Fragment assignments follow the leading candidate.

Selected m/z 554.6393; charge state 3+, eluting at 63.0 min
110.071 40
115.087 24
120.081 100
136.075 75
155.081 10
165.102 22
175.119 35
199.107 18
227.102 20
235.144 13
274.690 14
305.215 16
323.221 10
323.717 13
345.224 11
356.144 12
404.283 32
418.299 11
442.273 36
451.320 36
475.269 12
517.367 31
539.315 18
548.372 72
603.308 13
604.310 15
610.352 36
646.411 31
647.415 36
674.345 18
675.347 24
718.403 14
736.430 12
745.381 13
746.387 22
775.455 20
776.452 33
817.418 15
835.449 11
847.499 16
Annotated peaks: y1 +R at 175.119, y3 +GL at 345.224, y5 +EE at 603.308, y6 +A at 674.345, y7 +A at 745.381, b1 +[+304.2071]-V at 404.283, b2 +L at 517.367, b3 +E at 646.411, b4 +E at 775.455, whole tag at 305.215
Call: [+304.2071]-VLEEAAAAEEGLR
Confidence: confident
Modified residues: a TMTpro tag on the N-terminus | Molecular formula: C65[13C]7H121N17[15N]2O25 | Precursor mass error: +0.2 ppm | Backbone bonds with an ion: 9 of 12 | Measured neutral mass: 1660.896 Da | Stretches of unproven order: G11-L12

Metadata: Sample species: Homo sapiens. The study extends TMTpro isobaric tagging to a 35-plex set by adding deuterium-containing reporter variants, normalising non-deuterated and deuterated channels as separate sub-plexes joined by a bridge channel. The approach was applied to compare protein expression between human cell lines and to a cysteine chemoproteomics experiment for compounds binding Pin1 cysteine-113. Sample details: material: cells. The peptides result from digestion with trypsin. Fragmentation technique: HCD.